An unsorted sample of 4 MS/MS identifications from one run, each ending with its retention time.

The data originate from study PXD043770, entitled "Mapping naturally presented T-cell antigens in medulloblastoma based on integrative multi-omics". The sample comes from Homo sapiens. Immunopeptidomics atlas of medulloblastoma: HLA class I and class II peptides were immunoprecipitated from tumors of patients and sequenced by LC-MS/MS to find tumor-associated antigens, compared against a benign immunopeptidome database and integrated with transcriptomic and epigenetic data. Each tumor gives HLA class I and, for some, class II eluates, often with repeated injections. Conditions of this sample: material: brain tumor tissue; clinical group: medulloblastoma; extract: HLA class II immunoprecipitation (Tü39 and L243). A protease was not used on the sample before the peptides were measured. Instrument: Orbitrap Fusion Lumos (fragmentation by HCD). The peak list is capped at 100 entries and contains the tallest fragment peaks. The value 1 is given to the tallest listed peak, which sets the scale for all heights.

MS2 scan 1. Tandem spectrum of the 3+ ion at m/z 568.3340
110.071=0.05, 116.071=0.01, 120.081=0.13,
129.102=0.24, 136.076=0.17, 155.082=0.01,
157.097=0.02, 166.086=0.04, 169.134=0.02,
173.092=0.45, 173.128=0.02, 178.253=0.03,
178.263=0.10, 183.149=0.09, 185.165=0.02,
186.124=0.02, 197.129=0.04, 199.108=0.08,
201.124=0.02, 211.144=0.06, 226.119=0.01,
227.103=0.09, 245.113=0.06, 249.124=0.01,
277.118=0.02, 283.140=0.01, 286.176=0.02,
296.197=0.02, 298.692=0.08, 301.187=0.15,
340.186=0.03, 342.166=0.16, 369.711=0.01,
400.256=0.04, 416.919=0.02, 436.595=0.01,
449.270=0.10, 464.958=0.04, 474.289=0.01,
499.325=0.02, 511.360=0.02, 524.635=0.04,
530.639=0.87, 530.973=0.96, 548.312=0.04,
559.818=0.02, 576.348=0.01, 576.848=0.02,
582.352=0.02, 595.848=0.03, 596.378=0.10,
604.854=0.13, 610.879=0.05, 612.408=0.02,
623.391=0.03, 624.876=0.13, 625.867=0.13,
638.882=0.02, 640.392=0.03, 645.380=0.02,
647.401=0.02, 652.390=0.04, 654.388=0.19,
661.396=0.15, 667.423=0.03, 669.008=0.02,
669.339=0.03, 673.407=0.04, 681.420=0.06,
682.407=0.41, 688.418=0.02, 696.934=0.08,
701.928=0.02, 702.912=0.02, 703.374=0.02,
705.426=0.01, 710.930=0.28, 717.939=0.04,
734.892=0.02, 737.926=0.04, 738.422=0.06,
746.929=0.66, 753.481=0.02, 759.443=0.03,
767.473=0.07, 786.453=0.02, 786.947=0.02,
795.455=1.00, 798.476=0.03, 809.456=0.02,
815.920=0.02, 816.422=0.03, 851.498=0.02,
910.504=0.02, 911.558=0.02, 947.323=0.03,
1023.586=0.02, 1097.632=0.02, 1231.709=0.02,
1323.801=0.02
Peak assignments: y2 245.113, y3 342.166, y10^2 582.352, y11^2 625.867, y12^2 682.407, y13^2 746.929, y14^2 795.455, y14^3 530.639, b2 211.144, b3 340.186, b10^2 576.348, b11^2 624.876, b12^2 681.420, y2-H2O 227.103, y12-H2O^2 673.407, y13-H2O^2 737.926, y13-NH3^2 738.422, y14-H2O^2 786.453, y14-NH3^2 786.947, b11-NH3 1231.709, a2 183.149, y14^3 isotope 530.973, b10^2 isotope 576.848
Sequences that fit:
1. LPEISSIRRVPLPPE: 99%
Elution time: 60.8 minutes

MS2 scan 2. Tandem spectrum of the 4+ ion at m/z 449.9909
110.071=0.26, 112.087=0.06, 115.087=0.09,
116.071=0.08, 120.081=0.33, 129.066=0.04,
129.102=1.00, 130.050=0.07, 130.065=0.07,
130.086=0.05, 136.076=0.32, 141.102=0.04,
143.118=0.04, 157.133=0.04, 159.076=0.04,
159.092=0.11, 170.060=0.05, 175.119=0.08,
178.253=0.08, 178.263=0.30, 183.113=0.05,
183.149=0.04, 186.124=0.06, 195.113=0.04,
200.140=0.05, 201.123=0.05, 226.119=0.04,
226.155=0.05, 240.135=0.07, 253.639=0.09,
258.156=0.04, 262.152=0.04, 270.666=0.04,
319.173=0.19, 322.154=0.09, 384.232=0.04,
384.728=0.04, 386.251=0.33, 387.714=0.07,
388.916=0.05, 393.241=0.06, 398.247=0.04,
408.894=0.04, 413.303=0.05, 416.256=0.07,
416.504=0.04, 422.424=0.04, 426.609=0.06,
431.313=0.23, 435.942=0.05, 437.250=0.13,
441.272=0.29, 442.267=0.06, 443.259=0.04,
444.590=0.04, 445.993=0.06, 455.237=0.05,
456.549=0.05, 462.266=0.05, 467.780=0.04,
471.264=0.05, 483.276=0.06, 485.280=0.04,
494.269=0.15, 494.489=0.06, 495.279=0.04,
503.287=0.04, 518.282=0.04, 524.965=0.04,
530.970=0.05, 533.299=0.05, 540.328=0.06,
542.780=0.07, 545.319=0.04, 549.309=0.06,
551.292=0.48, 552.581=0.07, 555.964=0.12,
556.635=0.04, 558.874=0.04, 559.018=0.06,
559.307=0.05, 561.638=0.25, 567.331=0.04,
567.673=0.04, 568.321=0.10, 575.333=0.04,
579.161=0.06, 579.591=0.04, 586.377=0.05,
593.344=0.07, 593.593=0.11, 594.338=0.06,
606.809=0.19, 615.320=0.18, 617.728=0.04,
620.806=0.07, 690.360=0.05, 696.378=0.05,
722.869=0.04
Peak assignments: y1 175.119, y3 319.173, y7^2 387.714, y8^2 437.250, y9^2 494.269, y10^2 551.292, y11^2 615.320, y15^3 561.638, b4 455.237, b5 568.321, b6 696.378, b12^2 690.360, y5-H2O 471.264, y10-NH3^2 542.780, y11-NH3^2 606.809, a5 540.328, int RSIQ 485.280, immonium R-NH3 112.087
Sequences that fit:
1. NPRSIQNNVREAVSGR: 99%
Elution time: 33.8 minutes

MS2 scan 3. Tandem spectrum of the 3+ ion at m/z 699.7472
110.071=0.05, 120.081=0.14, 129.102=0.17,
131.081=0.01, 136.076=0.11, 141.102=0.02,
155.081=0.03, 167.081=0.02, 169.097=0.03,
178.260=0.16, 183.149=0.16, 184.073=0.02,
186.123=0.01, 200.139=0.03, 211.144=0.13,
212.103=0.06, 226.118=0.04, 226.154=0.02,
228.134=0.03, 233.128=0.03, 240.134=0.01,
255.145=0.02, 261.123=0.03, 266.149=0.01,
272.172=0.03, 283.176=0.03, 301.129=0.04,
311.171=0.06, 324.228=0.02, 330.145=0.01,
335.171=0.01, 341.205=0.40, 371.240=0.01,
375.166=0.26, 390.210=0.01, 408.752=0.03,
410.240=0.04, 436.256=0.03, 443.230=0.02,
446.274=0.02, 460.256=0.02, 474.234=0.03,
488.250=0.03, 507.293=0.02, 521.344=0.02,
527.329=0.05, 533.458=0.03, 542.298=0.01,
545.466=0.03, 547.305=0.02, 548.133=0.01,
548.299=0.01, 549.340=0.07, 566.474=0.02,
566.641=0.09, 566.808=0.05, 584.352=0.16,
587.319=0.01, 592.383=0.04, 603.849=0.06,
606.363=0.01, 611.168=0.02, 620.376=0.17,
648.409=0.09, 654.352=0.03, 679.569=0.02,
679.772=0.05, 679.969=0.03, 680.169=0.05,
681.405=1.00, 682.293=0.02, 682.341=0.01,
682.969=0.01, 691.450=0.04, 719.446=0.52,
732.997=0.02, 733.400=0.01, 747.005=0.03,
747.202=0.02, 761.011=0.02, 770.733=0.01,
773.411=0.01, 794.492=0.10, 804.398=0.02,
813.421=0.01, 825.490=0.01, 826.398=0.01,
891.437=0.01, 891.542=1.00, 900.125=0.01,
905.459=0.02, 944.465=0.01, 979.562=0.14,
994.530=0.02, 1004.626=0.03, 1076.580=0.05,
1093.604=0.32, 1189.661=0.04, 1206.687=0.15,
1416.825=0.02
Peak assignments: y2 272.172, y3 371.240, y3^2 186.123, y5 527.329, y6 584.352, y7 681.405, y7^2 341.205, y8 794.492, y9 891.542, y9^2 446.274, y10 1004.626, b2 169.097, b3 240.134, b6 507.293, b7 620.376, b8 719.446, b10 979.562, b11 1093.604, b12 1206.687, b14 1416.825, y2-NH3 255.145, b11-NH3 1076.580, b12-NH3 1189.661, a2 141.102, a7 592.383, a8 691.450, int GP 155.081, int PL-CO 183.149, int NL-CO 200.139, int PL 211.144, int PGG 212.103, int PAG 226.118, int NL 228.134, int PY-CO 233.128, int PY 261.123, int PGGV 311.171, int PLI 324.228, int PYN 375.166, int PGGVV 410.240, int PAGPL 436.256, int VPYN 474.234, int PYNL 488.250, int PAGPLI 549.340, immonium Y 136.076
Sequences that fit:
1. APAGPLIVPYNLPLPGGVVPR: 98%
Elution time: 88.0 minutes

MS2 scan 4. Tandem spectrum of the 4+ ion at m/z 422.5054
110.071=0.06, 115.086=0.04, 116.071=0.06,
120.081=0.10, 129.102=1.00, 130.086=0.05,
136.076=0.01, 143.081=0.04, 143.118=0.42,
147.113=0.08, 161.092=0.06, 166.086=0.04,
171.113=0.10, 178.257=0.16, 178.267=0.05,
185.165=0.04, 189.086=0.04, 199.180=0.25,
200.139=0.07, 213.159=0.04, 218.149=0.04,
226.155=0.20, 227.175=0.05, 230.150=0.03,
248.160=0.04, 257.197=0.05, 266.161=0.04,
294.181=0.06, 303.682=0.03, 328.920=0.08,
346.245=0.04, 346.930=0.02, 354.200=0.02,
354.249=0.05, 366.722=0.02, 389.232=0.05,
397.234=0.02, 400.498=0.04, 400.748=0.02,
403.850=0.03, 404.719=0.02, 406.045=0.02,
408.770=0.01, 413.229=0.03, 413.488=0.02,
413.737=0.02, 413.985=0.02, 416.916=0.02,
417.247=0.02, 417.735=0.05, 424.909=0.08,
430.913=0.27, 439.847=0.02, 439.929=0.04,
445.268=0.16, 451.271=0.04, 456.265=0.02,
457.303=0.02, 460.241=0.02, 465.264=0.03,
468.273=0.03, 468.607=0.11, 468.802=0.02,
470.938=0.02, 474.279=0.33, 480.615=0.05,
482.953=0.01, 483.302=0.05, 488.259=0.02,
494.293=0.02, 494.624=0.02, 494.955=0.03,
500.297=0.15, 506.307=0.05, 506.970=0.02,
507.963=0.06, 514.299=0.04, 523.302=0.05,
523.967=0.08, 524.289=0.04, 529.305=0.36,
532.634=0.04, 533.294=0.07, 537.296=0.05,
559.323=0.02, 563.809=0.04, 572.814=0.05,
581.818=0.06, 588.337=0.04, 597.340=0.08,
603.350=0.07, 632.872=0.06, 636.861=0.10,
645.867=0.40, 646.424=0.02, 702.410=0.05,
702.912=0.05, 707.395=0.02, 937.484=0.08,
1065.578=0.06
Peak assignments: y1 147.113, y2 218.149, y3 346.245, y4 483.302, y6 707.395, y6^2 354.200, y8 937.484, y9 1065.578, y9^2 533.294, y10^2 597.340, y11^2 645.867, y11^3 430.913, y12^2 702.410, y12^3 468.607, y13^3 506.307, b2 171.113, b14^3 514.299, y1-H2O 129.102, y1-NH3 130.086, y2-H2O 200.139, y8-H2O^2 460.241, y9-H2O^2 524.289, y10-H2O^2 588.337, y11-H2O^2 636.861, a2 143.118, int PKK 354.249, immonium H 110.071, y12^2 isotope 702.912
Sequences that fit:
1. AVLLPKKTESHHKAK: 99%
Elution time: 15.1 minutes